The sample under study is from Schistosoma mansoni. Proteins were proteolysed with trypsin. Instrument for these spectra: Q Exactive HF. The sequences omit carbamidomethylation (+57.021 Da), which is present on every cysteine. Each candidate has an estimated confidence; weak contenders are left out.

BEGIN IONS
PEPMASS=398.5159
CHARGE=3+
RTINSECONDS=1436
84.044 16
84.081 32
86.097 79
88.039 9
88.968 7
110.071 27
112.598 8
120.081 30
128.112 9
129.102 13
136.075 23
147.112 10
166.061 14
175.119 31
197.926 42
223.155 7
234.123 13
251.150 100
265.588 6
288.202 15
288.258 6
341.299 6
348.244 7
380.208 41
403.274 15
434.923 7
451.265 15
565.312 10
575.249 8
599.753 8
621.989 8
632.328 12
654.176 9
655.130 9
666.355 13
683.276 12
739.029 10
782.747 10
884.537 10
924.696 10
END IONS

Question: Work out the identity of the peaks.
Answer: y1 = 175.12, y2 = 288.20, y3 = 451.27, y4 = 565.31, y5 = 666.36, a1 = 88.04, immonium Q-NH3 = 84.04, immonium L/I = 86.10, immonium H = 110.07, immonium Y = 136.08

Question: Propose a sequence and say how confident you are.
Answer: DM[Oxidation]QHTNYLR
Reliability: 0.99

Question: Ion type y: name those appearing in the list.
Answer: y1, y2, y3, y4 and y5.

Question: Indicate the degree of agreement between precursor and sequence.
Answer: The expected m/z is 398.5171, making the error -3.0 ppm.

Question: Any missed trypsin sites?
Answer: Zero missed sites.